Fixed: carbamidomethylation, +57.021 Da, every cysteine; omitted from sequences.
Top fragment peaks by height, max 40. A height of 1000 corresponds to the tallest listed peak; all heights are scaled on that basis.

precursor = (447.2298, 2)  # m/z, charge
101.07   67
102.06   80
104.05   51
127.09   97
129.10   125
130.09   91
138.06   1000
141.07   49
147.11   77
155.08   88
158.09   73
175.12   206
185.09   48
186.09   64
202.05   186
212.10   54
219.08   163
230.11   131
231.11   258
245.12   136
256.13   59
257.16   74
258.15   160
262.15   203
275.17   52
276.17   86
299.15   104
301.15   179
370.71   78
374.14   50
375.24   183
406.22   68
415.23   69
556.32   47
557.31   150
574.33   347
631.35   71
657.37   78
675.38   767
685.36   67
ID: AM[Oxidation]TQAISR
Reliability: 99%
Close rivals: n/a
Mods: oxidation on M2 | Theoretical neutral mass: 892.4437 Da | Mass error: +1.6 ppm | Explained intensity: 51% | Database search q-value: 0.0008 | Taxon: Fusobacterium nucleatum | Stretches of unproven order: A1-M2, Q4-A5
Assigned peaks:
| m/z | ion |
|---|---|
| 175.12 | y1 |
| 262.15 | y2 |
| 375.24 | y3 |
| 574.33 | y5 |
| 675.38 | y6 |
| 219.08 | b2 |
| 158.09 | y1-NH3 |
| 245.12 | y2-NH3 |
| 556.32 | y5-H2O |
| 557.31 | y5-NH3 |
| 657.37 | y6-H2O |
| 155.08 | b2-CH4SO |
| 256.13 | b3-CH4SO |
| 415.23 | prec-CH4SO++ |
| 212.10 | int. TQ-H2O |
| 230.11 | int. TQ |
| 301.15 | int. TQA |
| 101.07 | Q immonium |
| 104.05 | M immonium |

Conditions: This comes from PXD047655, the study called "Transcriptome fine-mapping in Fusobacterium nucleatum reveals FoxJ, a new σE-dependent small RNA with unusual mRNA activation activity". The material is from Fusobacterium nucleatum subsp. nucleatum ATCC 23726. Proteolysis: trypsin. Tandem mass spectra were obtained on Orbitrap Fusion by means of HCD fragmentation.